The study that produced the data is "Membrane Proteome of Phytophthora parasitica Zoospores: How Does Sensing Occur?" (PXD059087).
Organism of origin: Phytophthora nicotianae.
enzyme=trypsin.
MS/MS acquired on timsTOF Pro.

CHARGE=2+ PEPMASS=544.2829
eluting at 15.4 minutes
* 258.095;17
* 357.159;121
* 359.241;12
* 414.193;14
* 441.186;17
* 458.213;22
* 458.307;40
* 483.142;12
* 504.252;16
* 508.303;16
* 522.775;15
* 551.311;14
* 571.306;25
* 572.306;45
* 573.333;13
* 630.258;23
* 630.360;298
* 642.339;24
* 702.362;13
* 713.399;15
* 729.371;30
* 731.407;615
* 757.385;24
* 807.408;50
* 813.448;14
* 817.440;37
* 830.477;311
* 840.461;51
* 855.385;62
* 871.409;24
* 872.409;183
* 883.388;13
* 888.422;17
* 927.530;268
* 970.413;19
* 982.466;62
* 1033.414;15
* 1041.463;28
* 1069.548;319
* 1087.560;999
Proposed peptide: C[Carbamidomethyl]PVTGDVAIR (99%)
Mods: carbamidomethylation on C1
Calculated mass: 1086.5492 Da
Precursor error: +1.9 ppm
Intensity explained: 71%
Bonds covered: 7 of 9
Measured neutral mass: 1086.551 Da
Identified fragments: {"b2+": 258.095, "b3+": 357.159, "y3+": 359.241, "b4+": 458.213, "y4+": 458.307, "y5+": 573.333, "b6+": 630.258, "y6+": 630.360, "y7-H2O+": 713.399, "y7+": 731.407, "y8-NH3+": 813.448, "y8+": 830.477, "y9+": 927.530, "p+": 1087.560}